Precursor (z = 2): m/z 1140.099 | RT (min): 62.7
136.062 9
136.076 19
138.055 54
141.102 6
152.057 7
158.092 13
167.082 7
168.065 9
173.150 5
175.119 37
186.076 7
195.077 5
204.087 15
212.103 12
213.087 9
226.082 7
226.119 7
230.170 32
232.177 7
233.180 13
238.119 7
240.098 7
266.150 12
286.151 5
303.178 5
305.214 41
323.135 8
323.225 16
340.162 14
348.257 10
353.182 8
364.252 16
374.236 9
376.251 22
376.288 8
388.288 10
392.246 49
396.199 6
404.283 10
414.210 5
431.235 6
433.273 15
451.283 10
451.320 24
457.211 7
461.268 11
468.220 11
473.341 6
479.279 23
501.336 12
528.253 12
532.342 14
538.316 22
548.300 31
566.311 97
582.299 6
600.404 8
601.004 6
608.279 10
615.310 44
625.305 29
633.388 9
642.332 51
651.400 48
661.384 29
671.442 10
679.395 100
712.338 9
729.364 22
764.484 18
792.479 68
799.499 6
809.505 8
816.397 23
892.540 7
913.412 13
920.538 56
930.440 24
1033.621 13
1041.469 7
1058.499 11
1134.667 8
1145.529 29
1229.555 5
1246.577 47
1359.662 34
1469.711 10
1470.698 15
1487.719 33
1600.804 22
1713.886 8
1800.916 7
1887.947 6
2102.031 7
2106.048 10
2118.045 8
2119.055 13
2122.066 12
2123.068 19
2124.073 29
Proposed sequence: [+304.2071]-SSSLIQLTSQNSSPNQQR [firm]
Theoretical neutral mass: 2278.1838 Da | Cleavages seen: 16 of 17 | From protein: Cleavage and polyadenylation specificity factor subunit 4 (Cpsf4, E0CXT7) | Location: 200-217 | Order taken from the database: P14-N15
Assignments: 175.119 is y1, 303.178 is y2, 431.235 is y3, 642.332 is y5, 729.364 is y6, 816.397 is y7, 930.440 is y8, 1058.499 is y9, 1145.529 is y10, 1246.577 is y11, 1359.662 is y12, 1487.719 is y13, 1600.804 is y14, 1713.886 is y15, 1800.916 is y16, 1887.947 is y17, 392.246 is b1, 479.279 is b2, 566.311 is b3, 679.395 is b4, 792.479 is b5, 920.538 is b6, 1033.621 is b7, 1134.667 is b8, 158.092 is y1-NH3, 286.151 is y2-NH3, 414.210 is y3-NH3, 528.253 is y4-NH3, 625.305 is y5-NH3, 712.338 is y6-NH3, 913.412 is y8-NH3, 1041.469 is y9-NH3, 1229.555 is y11-NH3, 1469.711 is y13-H2O, 1470.698 is y13-NH3, 461.268 is b2-H2O, 548.300 is b3-H2O, 661.384 is b4-H2O, 364.252 is a1, 451.283 is a2, 538.316 is a3, 651.400 is a4, 764.484 is a5, 892.540 is a6, 212.103 is internal PN, 340.162 is internal PNQ, 468.220 is internal PNQQ, 305.214 is whole tag

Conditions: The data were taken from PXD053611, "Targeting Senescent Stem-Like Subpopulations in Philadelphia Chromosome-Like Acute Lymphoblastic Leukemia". Taxonomy: Mus musculus. The study looks for mechanisms of therapeutic escape in CRLF2-rearranged Ph-like acute lymphoblastic leukemia patient-derived xenografts treated in vivo with the JAK inhibitor ruxolitinib. Leukemia cells harvested at five treatment timepoints from two xenograft models were combined in one TMT16 phosphoproteomics pool. The pool was fractionated, and each run is one fraction. Sample details: run type: fraction series; material: leukemia cells from xenograft; health: CRLF2-rearranged Ph-like B-cell acute lymphoblastic leukemia; treatment: ruxolitinib in vivo; extract: TiO2 phosphopeptide enrichment; mixed channels: ruxolitinib 0, 3, 7, 28, 56 days in two xenograft models; fraction: 19. Digested with trypsin. Acquired on Q Exactive HF with HCD.